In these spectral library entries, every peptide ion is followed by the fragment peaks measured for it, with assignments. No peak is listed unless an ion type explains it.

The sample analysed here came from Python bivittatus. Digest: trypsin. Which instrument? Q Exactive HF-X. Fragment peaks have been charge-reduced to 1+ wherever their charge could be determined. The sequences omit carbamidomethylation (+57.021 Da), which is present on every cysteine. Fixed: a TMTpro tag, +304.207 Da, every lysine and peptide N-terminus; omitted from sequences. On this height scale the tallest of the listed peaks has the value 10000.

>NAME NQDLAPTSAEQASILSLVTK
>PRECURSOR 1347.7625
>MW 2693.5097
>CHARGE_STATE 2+
│ m/e │ rel_int │ ion │
│ 305.214 │ 572 │ cleaved tag │
│ 419.257 │ 1019 │ b1 │
│ 451.320 │ 2700 │ y1 │
│ 486.219 │ 431 │ PTSAE internal │
│ 547.316 │ 840 │ b2 │
│ 552.368 │ 3904 │ y2 │
│ 614.278 │ 445 │ PTSAEQ internal │
│ 651.436 │ 2389 │ y3 │
│ 662.343 │ 4495 │ b3 │
│ 747.434 │ 474 │ a4 │
│ 764.520 │ 1120 │ y4 │
│ 775.427 │ 4468 │ b4 │
│ 818.470 │ 809 │ a5 │
│ 829.437 │ 438 │ b5-NH3 │
│ 846.464 │ 10000 │ b5 │
│ 851.552 │ 2727 │ y5 │
│ 964.636 │ 2427 │ y6 │
│ 1044.566 │ 712 │ b7 │
│ 1077.720 │ 607 │ y7 │
│ 1113.591 │ 245 │ b8-H2O │
│ 1131.599 │ 547 │ b8 │
│ 1164.752 │ 1476 │ y8 │
│ 1184.626 │ 468 │ b9-H2O │
│ 1202.632 │ 615 │ b9 │
│ 1235.789 │ 789 │ y9 │
│ 1331.678 │ 1114 │ b10 │
│ 1363.851 │ 592 │ y10 │
│ 1459.734 │ 602 │ b11 │
│ 1492.894 │ 379 │ y11 │
│ 1530.772 │ 1835 │ b12 │
│ 1599.793 │ 365 │ b13-H2O │
│ 1617.803 │ 539 │ b13 │
│ 1712.880 │ 462 │ b14-H2O │
│ 1730.889 │ 529 │ b14 │
│ 1831.049 │ 280 │ y15-H2O │
│ 1843.972 │ 643 │ b15 │
│ 1849.062 │ 2520 │ y15 │
│ 1920.095 │ 596 │ y16 │
│ 2033.185 │ 334 │ y17 │
│ 2143.160 │ 366 │ b18 │
Est. probability: 99%